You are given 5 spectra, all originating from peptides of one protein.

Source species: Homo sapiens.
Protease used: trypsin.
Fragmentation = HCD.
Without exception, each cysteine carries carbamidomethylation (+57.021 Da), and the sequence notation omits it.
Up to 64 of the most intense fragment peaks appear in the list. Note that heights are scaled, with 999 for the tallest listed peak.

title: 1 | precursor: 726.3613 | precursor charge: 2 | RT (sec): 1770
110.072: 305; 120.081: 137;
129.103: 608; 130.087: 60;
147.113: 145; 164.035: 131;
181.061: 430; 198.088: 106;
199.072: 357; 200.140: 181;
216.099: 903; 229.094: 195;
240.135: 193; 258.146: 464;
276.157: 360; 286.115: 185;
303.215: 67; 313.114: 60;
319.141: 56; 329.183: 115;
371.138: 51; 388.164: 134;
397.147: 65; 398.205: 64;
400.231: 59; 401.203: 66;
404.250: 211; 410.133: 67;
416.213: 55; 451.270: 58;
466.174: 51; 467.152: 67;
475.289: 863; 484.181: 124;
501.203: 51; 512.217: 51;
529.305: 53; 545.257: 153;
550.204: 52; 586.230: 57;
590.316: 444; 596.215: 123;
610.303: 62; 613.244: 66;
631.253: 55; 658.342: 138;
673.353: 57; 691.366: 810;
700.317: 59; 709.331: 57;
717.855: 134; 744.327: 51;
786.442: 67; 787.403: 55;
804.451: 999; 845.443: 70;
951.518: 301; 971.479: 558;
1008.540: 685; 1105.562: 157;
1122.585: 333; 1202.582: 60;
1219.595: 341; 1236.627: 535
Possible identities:
  SQNNGFLTDAKEK | 0.99
Labelled peaks: 147.11 -> y1; 276.16 -> y2; 404.25 -> y3; 475.29 -> y4; 590.32 -> y5; 691.37 -> y6; 804.45 -> y7; 951.52 -> y8; 1008.54 -> y9; 1122.59 -> y10; 1236.63 -> y11; 216.10 -> b2; 501.20 -> b5; 129.10 -> y1-H2O; 130.09 -> y1-NH3; 258.15 -> y2-H2O; 673.35 -> y6-H2O; 786.44 -> y7-H2O; 1105.56 -> y10-NH3; 1219.60 -> y11-NH3; 610.30 -> y11-NH3(2+); 198.09 -> b2-H2O; 199.07 -> b2-NH3; 313.11 -> b3-NH3; 484.18 -> b5-NH3; 631.25 -> b6-NH3; 744.33 -> b7-NH3; 717.86 -> precursor-NH3(2+); 200.14 -> internal AK; 229.09 -> internal NN; 286.12 -> internal NNG; 319.14 -> internal NGF; 329.18 -> internal AKE; 401.20 -> internal LTDA; 416.21 -> internal TDAK; 120.08 -> immonium F

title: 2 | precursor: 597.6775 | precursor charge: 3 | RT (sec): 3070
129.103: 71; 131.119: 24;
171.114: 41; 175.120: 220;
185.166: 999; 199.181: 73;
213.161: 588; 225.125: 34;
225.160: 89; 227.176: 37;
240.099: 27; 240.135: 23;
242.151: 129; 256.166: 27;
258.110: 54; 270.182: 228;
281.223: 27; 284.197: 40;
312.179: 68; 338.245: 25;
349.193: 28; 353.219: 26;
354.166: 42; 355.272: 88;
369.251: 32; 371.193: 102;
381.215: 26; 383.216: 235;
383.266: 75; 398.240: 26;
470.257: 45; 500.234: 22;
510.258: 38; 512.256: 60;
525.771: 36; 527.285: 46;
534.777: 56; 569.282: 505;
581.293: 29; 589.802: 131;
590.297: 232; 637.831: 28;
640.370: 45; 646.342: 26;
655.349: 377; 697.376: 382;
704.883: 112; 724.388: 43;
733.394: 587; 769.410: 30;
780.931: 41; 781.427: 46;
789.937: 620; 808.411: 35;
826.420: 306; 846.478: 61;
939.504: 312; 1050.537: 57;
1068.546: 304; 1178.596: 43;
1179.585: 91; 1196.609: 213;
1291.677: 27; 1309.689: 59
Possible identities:
  VLLGVIQELEKGEAHR | 0.99
Labelled peaks: 175.12 -> y1; 312.18 -> y2; 383.22 -> y3; 512.26 -> y4; 569.28 -> y5; 697.38 -> y6; 349.19 -> y6(2+); 826.42 -> y7; 939.50 -> y8; 470.26 -> y8(2+); 1068.55 -> y9; 534.78 -> y9(2+); 1196.61 -> y10; 1309.69 -> y11; 655.35 -> y11(2+); 704.88 -> y12(2+); 733.39 -> y13(2+); 789.94 -> y14(2+); 846.48 -> y15(2+); 213.16 -> b2; 383.27 -> b4; 808.41 -> y7-H2O; 1050.54 -> y9-H2O; 525.77 -> y9-H2O(2+); 1178.60 -> y10-H2O; 1179.59 -> y10-NH3; 589.80 -> y10-H2O(2+); 590.30 -> y10-NH3(2+); 1291.68 -> y11-H2O; 646.34 -> y11-H2O(2+); 724.39 -> y13-H2O(2+); 780.93 -> y14-H2O(2+); 781.43 -> y14-NH3(2+); 185.17 -> a2; 355.27 -> a4; 171.11 -> internal LG; 199.18 -> internal LL-CO; 227.18 -> internal LL; 240.10 -> internal QE-H2O; 242.15 -> internal IQ; 258.11 -> internal QE; 270.18 -> internal LGV; 284.20 -> internal LLG; 371.19 -> internal IQE; 398.24 -> internal GVIQ; 500.23 -> internal QELE

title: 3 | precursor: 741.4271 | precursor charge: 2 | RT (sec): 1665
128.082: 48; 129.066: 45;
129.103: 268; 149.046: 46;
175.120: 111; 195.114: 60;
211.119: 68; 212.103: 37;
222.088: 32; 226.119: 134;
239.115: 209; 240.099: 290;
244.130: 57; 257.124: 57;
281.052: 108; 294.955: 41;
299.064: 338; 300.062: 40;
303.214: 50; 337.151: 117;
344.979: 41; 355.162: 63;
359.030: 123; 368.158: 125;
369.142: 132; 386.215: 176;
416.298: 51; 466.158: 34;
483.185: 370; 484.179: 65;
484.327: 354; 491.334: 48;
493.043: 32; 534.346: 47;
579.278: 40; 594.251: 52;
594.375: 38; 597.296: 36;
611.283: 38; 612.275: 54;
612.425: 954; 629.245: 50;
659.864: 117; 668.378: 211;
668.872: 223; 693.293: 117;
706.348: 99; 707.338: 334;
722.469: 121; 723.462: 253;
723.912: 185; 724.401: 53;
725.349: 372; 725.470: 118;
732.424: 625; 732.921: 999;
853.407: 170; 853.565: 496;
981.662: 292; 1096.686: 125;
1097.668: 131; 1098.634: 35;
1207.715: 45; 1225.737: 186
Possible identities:
  QQEDKLQPVLRK | 0.99
Labelled peaks: 303.21 -> y2; 416.30 -> y3; 612.43 -> y5; 853.57 -> y7; 981.66 -> y8; 491.33 -> y8(2+); 1096.69 -> y9; 1225.74 -> y10; 257.12 -> b2; 668.38 -> b11(2+); 129.10 -> y1-H2O; 723.46 -> y6-NH3; 1207.72 -> y10-H2O; 668.87 -> y11-NH3(2+); 239.12 -> b2-H2O; 240.10 -> b2-NH3; 368.16 -> b3-H2O; 369.14 -> b3-NH3; 483.19 -> b4-H2O; 611.28 -> b5-H2O; 725.35 -> b6-NH3; 853.41 -> b7-NH3; 659.86 -> b11-NH3(2+); 732.42 -> precursor-H2O(2+); 732.92 -> precursor-NH3(2+); 226.12 -> internal QP; 244.13 -> internal DK

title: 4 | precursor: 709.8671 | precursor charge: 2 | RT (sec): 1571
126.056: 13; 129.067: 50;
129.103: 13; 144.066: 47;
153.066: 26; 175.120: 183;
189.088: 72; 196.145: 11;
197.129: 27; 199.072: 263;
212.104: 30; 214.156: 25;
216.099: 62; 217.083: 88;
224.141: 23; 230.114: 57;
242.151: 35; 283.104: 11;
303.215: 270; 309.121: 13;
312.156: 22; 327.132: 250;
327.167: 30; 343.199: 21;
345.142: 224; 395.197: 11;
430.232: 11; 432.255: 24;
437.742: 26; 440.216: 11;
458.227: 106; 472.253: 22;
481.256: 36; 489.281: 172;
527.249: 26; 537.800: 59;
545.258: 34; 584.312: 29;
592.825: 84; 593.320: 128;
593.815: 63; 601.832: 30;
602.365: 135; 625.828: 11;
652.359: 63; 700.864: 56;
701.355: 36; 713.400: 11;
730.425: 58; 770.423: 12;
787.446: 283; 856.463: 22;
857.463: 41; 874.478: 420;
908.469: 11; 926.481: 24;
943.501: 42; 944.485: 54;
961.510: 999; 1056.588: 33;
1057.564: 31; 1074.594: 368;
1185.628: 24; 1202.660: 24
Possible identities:
  DTQLSSGQLGEKR | 0.99
Labelled peaks: 175.12 -> y1; 303.22 -> y2; 432.26 -> y3; 489.28 -> y4; 602.37 -> y5; 730.43 -> y6; 787.45 -> y7; 874.48 -> y8; 437.74 -> y8(2+); 961.51 -> y9; 481.26 -> y9(2+); 1074.59 -> y10; 537.80 -> y10(2+); 1202.66 -> y11; 601.83 -> y11(2+); 652.36 -> y12(2+); 217.08 -> b2; 345.14 -> b3; 458.23 -> b4; 545.26 -> b5; 472.25 -> y4-NH3; 713.40 -> y6-NH3; 770.42 -> y7-NH3; 856.46 -> y8-H2O; 943.50 -> y9-H2O; 944.49 -> y9-NH3; 1056.59 -> y10-H2O; 1057.56 -> y10-NH3; 1185.63 -> y11-NH3; 592.83 -> y11-H2O(2+); 593.32 -> y11-NH3(2+); 199.07 -> b2-H2O; 327.13 -> b3-H2O; 440.22 -> b4-H2O; 527.25 -> b5-H2O; 189.09 -> a2; 430.23 -> a4; 700.86 -> precursor-H2O(2+); 701.36 -> precursor-NH3(2+); 212.10 -> internal TQ-H2O; 214.16 -> internal QL-CO; 230.11 -> internal TQ; 242.15 -> internal QL; 343.20 -> internal TQL

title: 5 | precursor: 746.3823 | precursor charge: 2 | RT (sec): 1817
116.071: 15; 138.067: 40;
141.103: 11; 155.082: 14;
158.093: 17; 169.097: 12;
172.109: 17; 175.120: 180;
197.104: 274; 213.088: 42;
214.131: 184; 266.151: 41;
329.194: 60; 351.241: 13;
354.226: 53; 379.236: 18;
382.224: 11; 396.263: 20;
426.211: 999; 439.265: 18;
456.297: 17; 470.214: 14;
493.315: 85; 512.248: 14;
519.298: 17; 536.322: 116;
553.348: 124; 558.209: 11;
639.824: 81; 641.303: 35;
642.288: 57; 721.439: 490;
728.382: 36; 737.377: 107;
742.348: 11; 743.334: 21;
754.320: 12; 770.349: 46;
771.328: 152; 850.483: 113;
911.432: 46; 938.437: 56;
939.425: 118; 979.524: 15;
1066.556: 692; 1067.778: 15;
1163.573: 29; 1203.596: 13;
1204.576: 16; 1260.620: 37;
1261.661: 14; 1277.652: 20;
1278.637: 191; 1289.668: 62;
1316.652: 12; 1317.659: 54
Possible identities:
  GRPN(+0.98)SEEPAPPALR | 0.99
Labelled peaks: 175.12 -> y1; 456.30 -> y4; 553.35 -> y5; 721.44 -> y7; 850.48 -> y8; 979.52 -> y9; 1066.56 -> y10; 1278.64 -> y12; 639.82 -> y12(2+); 214.13 -> b2; 426.21 -> b4; 642.29 -> b6; 771.33 -> b7; 939.43 -> b9; 470.21 -> b9(2+); 1204.58 -> b12; 1317.66 -> b13; 158.09 -> y1-NH3; 439.27 -> y4-NH3; 536.32 -> y5-NH3; 1163.57 -> y11-H2O; 1260.62 -> y12-H2O; 197.10 -> b2-NH3; 743.33 -> a7; 911.43 -> a9; 737.38 -> precursor-H2O(2+); 141.10 -> internal PA-CO; 169.10 -> internal PA; 213.09 -> internal PN(+0.98); 266.15 -> internal PAP; 379.24 -> internal PPAL; 558.21 -> internal PN(+0.98)SEE

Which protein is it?
Inhibitory synaptic factor 2A (INSYN2A, Q6ZSG2).

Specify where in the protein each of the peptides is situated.
DTQLSSGQLGEKR (61-73), SQNNGFLTDAKEK (138-150), GRPNSEEPAPPALR (233-246), VLLGVIQELEKGEAHR (378-393), QQEDKLQPVLRK (426-437).

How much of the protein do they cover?
That is 68 of 479 residues, so 14%.